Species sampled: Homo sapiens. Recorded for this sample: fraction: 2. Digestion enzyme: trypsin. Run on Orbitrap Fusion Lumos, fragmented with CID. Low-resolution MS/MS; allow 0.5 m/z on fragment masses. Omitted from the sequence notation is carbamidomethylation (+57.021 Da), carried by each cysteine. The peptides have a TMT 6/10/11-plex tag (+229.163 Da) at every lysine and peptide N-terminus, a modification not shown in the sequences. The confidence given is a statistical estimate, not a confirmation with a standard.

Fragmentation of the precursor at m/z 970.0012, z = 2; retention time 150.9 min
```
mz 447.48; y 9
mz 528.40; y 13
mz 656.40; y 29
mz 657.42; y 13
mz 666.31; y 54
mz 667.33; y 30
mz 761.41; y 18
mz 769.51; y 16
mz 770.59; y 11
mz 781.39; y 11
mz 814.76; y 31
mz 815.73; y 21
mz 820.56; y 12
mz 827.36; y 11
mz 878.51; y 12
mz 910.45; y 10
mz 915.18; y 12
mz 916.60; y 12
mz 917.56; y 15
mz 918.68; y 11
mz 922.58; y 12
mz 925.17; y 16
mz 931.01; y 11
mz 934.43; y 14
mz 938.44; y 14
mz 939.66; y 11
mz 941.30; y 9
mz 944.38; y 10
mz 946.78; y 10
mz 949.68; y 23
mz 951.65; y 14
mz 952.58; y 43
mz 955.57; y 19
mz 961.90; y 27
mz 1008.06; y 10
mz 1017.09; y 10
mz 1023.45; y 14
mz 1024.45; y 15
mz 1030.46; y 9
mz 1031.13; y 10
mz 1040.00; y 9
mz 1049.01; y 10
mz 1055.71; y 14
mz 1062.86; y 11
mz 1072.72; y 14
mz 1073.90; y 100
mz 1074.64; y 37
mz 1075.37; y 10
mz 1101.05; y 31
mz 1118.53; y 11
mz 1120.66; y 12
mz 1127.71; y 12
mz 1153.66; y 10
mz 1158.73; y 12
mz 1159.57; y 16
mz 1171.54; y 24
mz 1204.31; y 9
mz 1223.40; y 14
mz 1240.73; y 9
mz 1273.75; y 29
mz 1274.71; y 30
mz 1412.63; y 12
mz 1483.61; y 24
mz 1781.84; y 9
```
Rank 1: NLAQIFLEDFCSPR
Match probability: 99%
Formula: C84[13C]4H136N21[15N]O25S
Calculated monoisotopic mass: 1937.9872 Da
Bonds covered: 7 of 13
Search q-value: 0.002
Protein: Armadillo repeat-containing protein 7 (ARMC7, Q9H6L4)
Protein positions: 158-171
Precursor neutral mass: 1937.988 Da
Fragment annotation: b3 at 528.40, b4 at 656.40, b4 13C at 657.42, y5 at 666.31, y5 13C at 667.33, b5 at 769.51, y6 at 781.39, y7 at 910.45, b6 at 916.60, y8 at 1023.45, b8 at 1158.73, b9 at 1273.75